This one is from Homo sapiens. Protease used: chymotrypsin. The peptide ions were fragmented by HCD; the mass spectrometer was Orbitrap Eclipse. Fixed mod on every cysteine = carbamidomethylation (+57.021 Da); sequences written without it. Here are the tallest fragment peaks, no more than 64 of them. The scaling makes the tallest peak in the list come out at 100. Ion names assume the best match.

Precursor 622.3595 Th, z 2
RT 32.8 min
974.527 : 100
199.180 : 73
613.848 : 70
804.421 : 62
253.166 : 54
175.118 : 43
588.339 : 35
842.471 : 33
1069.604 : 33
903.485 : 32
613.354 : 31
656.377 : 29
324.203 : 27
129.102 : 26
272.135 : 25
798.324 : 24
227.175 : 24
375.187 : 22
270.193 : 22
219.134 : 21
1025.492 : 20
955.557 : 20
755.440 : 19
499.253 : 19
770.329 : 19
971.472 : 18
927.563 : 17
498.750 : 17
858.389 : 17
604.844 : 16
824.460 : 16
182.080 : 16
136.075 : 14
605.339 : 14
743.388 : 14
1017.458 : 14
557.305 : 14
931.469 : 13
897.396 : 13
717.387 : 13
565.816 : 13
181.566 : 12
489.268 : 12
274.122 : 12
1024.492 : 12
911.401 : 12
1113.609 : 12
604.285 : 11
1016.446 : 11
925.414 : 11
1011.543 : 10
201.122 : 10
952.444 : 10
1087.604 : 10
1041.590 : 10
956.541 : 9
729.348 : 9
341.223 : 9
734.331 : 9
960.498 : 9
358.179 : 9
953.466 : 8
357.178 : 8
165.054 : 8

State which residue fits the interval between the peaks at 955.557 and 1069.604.
A residue mass of 114.043, that of asparagine (N), matches the observed gap of 114.047.

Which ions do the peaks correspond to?
974.53 is y9, 613.85 is precursor-NH3++, 804.42 is y7, 253.17 is b2-NH3, 175.12 is y1, 588.34 is y5, 842.47 is b8, 1069.60 is b10, 903.49 is y8, 613.35 is precursor-H2O++, 656.38 is b6, 324.20 is b3-NH3, 272.14 is y2-NH3, 270.19 is b2, 955.56 is b9, 755.44 is b7, 927.56 is a9, 824.46 is b8-H2O, 557.31 is y10-NH3++, 717.39 is y6, 565.82 is y10++, 489.27 is y4, 1113.61 is y10-NH3, 201.12 is internal SI, 341.22 is b3

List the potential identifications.
LRAVSEVSINR
Estimated confidence: 99%

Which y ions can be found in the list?
y1, y4, y5, y6, y7, y8, y9 and y10.

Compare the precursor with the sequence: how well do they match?
Theoretical m/z 622.3595; mass error 0.0 ppm.

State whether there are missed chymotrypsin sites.
Cleavage did not occur after L1; the total is 1.

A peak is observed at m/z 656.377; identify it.
The identity of the m/z 656.377 peak is b6: the first 6 residues (LRAVSE), charge 1+.